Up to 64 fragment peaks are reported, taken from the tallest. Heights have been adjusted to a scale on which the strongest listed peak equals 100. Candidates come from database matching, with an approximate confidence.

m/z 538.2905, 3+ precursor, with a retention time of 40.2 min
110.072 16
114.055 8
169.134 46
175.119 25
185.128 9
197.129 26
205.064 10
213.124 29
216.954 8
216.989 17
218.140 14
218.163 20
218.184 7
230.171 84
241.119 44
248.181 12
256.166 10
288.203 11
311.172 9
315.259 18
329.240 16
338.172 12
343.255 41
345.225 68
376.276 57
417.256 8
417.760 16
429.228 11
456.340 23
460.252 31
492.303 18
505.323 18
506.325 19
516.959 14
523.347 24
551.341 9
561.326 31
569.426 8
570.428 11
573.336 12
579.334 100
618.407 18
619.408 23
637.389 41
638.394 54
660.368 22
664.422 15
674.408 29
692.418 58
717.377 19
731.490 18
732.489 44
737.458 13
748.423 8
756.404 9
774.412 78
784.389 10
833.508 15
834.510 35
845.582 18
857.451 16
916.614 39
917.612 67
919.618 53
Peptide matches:
  [TMT6plex]-VYSIM[Oxidation]GGSIDGLR | confident, 99%
Mods: a TMT 6/10/11-plex tag on the N-terminus and oxidation on M5 | Precursor error: +0.2 ppm | Matched intensity: 39% | Bond coverage: 11 of 12 | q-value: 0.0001 | Source protein: Protein transport protein Sec31A (Sec31a, Q9Z2Q1) | Location: 330-342
Fragment annotation: {"175.119": "y1 +R", "288.203": "y2 +L", "345.225": "y3 +G", "460.252": "y4 +D", "573.336": "y5 +I", "660.368": "y6 +S", "774.412": "y8 +GG", "329.240": "b1 +[TMT6plex]-V", "492.303": "b2 +Y", "579.334": "b3 +S", "692.418": "b4 +I", "756.404": "y8-H2O", "857.451": "y9-CH4SO", "561.326": "b3-H2O", "674.408": "b4-H2O", "551.341": "a3", "664.422": "a4", "516.959": "parent-CH4SO^3", "230.171": "intact tag"}

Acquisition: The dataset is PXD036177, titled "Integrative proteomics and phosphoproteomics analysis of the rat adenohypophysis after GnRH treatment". Species of origin: Rattus norvegicus. Digestion was done with trypsin. Run on Q Exactive HF, fragmented with HCD.